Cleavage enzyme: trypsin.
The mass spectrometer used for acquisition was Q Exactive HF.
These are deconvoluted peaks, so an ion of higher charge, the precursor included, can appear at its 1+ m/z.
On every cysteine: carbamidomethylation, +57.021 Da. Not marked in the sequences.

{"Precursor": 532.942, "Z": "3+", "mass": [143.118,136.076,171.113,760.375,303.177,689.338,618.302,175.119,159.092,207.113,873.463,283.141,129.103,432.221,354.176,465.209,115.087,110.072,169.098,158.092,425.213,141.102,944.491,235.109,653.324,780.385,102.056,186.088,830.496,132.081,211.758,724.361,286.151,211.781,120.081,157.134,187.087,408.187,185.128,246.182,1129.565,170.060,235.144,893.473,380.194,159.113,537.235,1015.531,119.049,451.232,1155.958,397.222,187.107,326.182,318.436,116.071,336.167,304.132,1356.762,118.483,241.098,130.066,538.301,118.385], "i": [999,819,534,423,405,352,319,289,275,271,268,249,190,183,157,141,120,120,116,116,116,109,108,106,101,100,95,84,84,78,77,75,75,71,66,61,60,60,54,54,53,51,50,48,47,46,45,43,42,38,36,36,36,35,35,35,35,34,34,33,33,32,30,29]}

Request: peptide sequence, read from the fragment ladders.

Precursor record: m/z 532.942 | charge 3+ | neutral mass 1595.804 Da.

For the y series, read from the C-terminus and start from water plus a proton (19.018):
y1 175.119: +156.101 = R
y2 303.177: +128.058 = Q
y3 432.221: +129.044 = E
y4 618.302: +186.081 = W
y5 689.338: +71.036 = A
y6 760.375: +71.037 = A
y7 873.463: +113.088 = L/I
y8 944.491: +71.028 = A
y9 1015.531: +71.040 = A
y10 1129.565: +114.034 = N
Last y -> MH+ (whole peptide): 467.25 = an unread stretch

b series from the N-terminal end, starting value H+ (1.007):
b2 171.113: +170.106 = maybe A + V, or G + L/I; order not shown
b? 653.324: +482.211 = an unread stretch
b? 724.361: +71.037 = A

Joining the ladders at b 171.113 and y 1129.565: 297.14 = an unread stretch

These steps get as far as (170.106 Da)(297.14 Da)NAALAAWEQR, leaving the gaps open. I and L are not distinguished.

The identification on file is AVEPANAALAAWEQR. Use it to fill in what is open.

Gap 170.106 -> AV (170.106)
Gap 297.14 -> EPA (297.132)
Whole peptide: calculated 1595.806 Da, measured 1595.804.

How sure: confident, 99%
Labelled peaks: y1 175.119; y2 303.177; y3 432.221; y4 618.302; y5 689.338; y6 760.375; y7 873.463; y8 944.491; y9 1015.531; y10 1129.565; b2 171.113; b7 653.324; b8 724.361; y1-NH3 158.092; y2-NH3 286.151; y5-H2O++ 336.167; a2 143.118; int PA-CO 141.102; int AL-CO 157.134; int PA 169.098; int AL 185.128; int AN 186.088; int PAN 283.141; int PANA 354.176; int PANAA 425.213; int PANAAL 538.301; imm(E) 102.056; imm(W) 159.092